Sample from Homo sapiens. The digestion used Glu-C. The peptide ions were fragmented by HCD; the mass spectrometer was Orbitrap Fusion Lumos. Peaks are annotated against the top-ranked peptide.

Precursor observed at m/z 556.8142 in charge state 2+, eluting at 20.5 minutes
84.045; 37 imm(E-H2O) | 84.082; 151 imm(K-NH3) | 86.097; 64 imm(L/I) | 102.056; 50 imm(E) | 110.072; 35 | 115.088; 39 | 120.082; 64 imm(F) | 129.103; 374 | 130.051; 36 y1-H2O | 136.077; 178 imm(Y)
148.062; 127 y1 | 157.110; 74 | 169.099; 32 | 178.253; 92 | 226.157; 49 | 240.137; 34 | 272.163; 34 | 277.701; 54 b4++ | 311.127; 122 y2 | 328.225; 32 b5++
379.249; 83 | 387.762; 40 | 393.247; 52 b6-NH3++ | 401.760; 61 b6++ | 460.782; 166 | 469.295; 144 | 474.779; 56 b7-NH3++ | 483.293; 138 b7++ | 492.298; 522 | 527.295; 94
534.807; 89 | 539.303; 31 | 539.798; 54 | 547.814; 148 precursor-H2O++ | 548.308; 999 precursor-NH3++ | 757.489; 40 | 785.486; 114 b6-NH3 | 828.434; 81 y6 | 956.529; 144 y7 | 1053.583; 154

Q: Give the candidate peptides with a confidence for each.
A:
  RKLRTFYE [very strong, 99%]